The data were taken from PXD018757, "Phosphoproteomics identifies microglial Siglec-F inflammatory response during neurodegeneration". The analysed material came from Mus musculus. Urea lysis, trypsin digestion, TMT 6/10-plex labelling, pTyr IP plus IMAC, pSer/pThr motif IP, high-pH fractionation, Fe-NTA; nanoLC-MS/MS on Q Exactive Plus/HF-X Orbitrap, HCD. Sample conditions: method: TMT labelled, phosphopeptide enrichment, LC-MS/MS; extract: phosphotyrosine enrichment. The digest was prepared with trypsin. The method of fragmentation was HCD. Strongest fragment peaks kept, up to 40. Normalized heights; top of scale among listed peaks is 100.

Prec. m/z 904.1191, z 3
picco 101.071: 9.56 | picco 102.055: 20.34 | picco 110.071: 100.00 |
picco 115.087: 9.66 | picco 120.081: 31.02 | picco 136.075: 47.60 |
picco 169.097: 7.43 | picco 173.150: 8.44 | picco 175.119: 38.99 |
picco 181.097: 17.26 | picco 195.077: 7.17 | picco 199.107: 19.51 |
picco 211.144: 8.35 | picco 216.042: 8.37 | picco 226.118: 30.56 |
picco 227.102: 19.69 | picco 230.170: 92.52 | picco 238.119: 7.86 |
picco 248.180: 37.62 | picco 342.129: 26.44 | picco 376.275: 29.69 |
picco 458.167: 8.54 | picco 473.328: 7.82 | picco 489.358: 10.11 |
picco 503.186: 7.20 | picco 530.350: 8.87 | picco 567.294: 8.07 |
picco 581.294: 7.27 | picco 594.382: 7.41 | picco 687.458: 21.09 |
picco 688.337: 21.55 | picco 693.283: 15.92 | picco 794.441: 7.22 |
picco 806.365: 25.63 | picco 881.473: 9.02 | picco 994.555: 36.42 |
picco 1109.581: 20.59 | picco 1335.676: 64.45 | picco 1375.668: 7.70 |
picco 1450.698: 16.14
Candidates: {"(tmt)-K(tmt)EY(ph)AMVDPEDISITELYR": "90%"}
Theoretical neutral mass: 2709.3378 Da
Precursor mass error: -0.9 ppm
Matched intensity: 48%
Cleavages seen: 8 of 17
Source protein: Dedicator of cytokinesis protein 4 (Dock4, P59764)
Position in protein: 165-182
Assignments:
* 102.055 = imm E
* 136.075 = imm Y
* 175.119 = y(1)
* 216.042 = imm Y(ph)
* 230.170 = intact tag
* 342.129 = int. DPE
* 581.294 = b(5)²⁺
* 688.337 = b(7)²⁺
* 794.441 = y(6)
* 881.473 = y(7)
* 994.555 = y(8)
* 1109.581 = y(9)
* 1335.676 = y(11)
* 1375.668 = b(7)
* 1450.698 = y(12)